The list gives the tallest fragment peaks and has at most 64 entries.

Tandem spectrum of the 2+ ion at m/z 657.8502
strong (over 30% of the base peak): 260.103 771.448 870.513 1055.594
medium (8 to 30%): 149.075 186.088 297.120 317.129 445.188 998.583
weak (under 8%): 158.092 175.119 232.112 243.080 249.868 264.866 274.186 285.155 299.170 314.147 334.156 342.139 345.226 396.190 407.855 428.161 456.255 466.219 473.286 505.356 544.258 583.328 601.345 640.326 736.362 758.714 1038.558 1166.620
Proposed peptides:
1) MQGQVIGQQAVR: very high, 99%
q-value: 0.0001
Precursor neutral mass: 1313.686 Da
Order taken from the database: M1-Q2, I6-G7
Annotated peaks: 175.119 [y(1)] | 274.186 [y(2)] | 345.226 [y(3)] | 473.286 [y(4)] | 601.345 [y(5)] | 771.448 [y(7)] | 870.513 [y(8)] | 998.583 [y(9)] | 1055.594 [y(10)] | 260.103 [b(2)] | 317.129 [b(3)] | 445.188 [b(4)] | 544.258 [b(5)] | 158.092 [y(1)-NH3] | 456.255 [y(4)-NH3] | 1038.558 [y(10)-NH3] | 1166.620 [y(11)-NH3] | 243.080 [b(2)-NH3] | 428.161 [b(4)-NH3] | 232.112 [a(2)] | 186.088 [internal-QG] | 285.155 [internal-GQV] | 314.147 [internal-QGQ]

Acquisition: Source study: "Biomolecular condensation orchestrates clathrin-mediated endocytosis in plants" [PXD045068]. Species sampled: Arabidopsis thaliana. Experimental condition: strain: PSB-D; material: cell suspension culture. The digestion used trypsin. Measurements were performed with Q Exactive as the instrument.